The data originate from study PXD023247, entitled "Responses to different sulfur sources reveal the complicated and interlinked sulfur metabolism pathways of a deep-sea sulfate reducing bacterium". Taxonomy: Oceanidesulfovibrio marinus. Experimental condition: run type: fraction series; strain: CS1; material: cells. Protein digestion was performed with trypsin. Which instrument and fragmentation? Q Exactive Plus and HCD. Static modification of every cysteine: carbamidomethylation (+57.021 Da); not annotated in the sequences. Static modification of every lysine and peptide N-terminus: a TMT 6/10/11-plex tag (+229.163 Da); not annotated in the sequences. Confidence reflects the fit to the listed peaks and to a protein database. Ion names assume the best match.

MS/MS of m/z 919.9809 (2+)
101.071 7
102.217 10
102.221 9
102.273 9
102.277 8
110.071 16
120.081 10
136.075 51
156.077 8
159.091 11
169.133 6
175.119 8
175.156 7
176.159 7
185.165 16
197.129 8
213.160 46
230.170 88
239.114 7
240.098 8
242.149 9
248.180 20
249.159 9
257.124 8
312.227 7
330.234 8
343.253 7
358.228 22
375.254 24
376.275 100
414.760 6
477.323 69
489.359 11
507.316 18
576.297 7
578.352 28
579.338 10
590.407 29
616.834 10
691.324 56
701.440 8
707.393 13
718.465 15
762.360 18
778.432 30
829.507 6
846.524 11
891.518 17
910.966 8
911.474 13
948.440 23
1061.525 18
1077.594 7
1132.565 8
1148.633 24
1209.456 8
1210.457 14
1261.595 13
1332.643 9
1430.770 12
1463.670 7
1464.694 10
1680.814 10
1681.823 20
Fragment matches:
* 376.275 = y1
* 507.316 = y2
* 578.352 = y3
* 707.393 = y4
* 778.432 = y5
* 891.518 = y6
* 1077.594 = y7
* 1148.633 = y8
* 358.228 = b1
* 576.297 = b2
* 691.324 = b3
* 762.360 = b4
* 948.440 = b5
* 1061.525 = b6
* 1132.565 = b7
* 1261.595 = b8
* 1332.643 = b9
* 1463.670 = b10
* 1464.694 = y10-NH3
* 330.234 = a1
* 910.966 = prec-H2O++
* 101.071 = immonium Q
* 159.091 = immonium W
* 230.170 = cleaved tag
* 911.474 = prec-H2O++ isotope
Best match: QW[+31.9898]DAWIAEAMK, probability 90%
Monoisotopic mass: 1837.9439 Da | Precursor mass error: +1.8 ppm | Share of listed intensity explained: 50% | Bond coverage: 10 of 10 | Source protein: Glycine betaine/L-proline ABC transporter substrate-binding protein ProX (proX, A0A6P1ZF96) | Location: 330-340 | Organism: Oceanidesulfovibrio marinus | Residues whose order the peaks leave open: none